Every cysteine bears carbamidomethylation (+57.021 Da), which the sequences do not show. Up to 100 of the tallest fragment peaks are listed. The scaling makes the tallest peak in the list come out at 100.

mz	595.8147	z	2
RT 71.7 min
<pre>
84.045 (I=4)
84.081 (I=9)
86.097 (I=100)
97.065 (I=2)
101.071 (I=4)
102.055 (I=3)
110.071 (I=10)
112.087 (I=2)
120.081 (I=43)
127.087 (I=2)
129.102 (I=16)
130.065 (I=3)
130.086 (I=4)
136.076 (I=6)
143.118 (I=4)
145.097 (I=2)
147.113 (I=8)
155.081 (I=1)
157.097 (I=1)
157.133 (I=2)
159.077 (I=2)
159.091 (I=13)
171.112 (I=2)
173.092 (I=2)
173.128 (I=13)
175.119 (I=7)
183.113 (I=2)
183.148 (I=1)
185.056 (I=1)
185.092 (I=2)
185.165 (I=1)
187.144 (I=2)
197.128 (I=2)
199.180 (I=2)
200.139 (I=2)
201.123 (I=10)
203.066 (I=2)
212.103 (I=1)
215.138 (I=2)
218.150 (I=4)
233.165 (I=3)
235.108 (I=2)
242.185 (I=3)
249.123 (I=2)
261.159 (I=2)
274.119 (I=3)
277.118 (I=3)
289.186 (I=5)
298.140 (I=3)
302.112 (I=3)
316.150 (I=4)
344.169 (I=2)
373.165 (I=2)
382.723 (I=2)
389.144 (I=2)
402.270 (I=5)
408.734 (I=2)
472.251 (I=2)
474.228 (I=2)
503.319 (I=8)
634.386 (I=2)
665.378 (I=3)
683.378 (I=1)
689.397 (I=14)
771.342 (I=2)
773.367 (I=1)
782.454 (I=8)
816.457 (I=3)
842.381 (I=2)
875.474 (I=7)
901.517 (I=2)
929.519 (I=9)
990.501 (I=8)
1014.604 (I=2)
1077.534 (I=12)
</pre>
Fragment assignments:
147.113  y1 +K
218.150  y2 +A
289.186  y3 +A
402.270  y4 +L
503.319  y5 +T
689.397  y6 +W
875.474  y7 +W
990.501  y8 +D
1077.534  y9 +S
201.123  b2 +IS
316.150  b3 +D
129.102  y1-H2O
130.086  y1-NH3
200.139  y2-H2O
183.113  b2-H2O
298.140  b3-H2O
771.342  b6-H2O
173.128  a2
185.056  int(SD-H2O)
187.144  int(TL-CO)
197.128  int(TL-H2O)
203.066  int(SD)
215.138  int(TL)
274.119  int(DW-CO)
302.112  int(DW)
373.165  int(WW)
389.144  int(SDW)
472.251  int(WTLA)
84.081  imm. K-NH3
86.097  imm. L/I
159.091  imm. W
Sequences that fit:
1. ISDWWTLAAK (very high, 99%)
Molecular formula: C57H83N13O15
Calculated monoisotopic mass: 1189.6132 Da
Bond coverage: 9 of 9
Taxon: Homo sapiens
Neutral mass: 1189.615 Da

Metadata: Organism(s): Homo sapiens. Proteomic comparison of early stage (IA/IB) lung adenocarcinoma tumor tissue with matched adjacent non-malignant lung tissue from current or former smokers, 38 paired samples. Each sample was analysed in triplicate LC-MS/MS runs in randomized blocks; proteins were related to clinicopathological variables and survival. Sample details: material: lung tissue; clinical group: adjacent non-malignant lung tissue; method: nanoLC-MS/MS, Q Exactive Plus, data-dependent, label-free. Fragmentation mode: HCD.